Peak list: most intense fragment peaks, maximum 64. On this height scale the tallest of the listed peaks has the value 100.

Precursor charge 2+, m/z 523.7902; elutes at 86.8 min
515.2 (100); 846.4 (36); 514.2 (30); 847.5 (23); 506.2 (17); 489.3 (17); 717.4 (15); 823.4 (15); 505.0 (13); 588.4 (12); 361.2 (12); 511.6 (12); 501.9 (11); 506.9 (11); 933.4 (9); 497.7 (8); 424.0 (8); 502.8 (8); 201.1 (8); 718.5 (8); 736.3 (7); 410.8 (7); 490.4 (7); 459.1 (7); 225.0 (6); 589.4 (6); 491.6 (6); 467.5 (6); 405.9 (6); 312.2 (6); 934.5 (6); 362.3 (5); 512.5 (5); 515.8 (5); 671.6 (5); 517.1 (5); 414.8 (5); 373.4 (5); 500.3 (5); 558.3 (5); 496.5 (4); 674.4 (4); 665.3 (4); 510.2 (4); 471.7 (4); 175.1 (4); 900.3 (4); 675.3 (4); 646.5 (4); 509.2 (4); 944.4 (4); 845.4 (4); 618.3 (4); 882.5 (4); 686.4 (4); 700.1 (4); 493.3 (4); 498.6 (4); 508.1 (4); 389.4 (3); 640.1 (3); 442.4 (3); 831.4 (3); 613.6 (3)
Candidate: LSEEVQTLK, 99%
PTMs: none | Calculated monoisotopic mass: 1045.5655 Da | Precursor error: +0.3 ppm | Backbone bonds with an ion: 6 of 8 | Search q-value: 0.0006 | Precursor neutral mass: 1045.566 Da
Labelled peaks:
ion	m/z
b(2)+	201.1
b(3)-H2O+	312.2
y(3)+	361.2
y(7)++	424.0
b(4)+	459.1
y(4)+	489.3
y(4)+ iso1	490.4
precursor-H2O++	515.2
b(5)+	558.3
y(5)+	588.4
y(5)+ iso1	589.4
b(6)+	686.4
y(6)+	717.4
y(6)+ iso1	718.5
y(7)+	846.4
y(7)+ iso1	847.5
y(8)+	933.4
y(8)+ iso1	934.5

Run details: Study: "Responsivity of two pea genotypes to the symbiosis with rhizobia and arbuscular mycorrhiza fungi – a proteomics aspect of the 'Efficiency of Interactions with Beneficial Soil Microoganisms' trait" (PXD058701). Sample species: Lathyrus oleraceus. Experimental condition: strain: k-3358 (low responsive); material: root; treatment: Rhizobium leguminosarum bv. viciae RCAM 1026 + arbuscular mycorrhizal fungi; time: 4 weeks growth; medium: non-sterile soil. Proteins were proteolysed with trypsin. Data were collected with CID fragmentation on LTQ Orbitrap. MS2 resolution: low (0.5 m/z tolerance).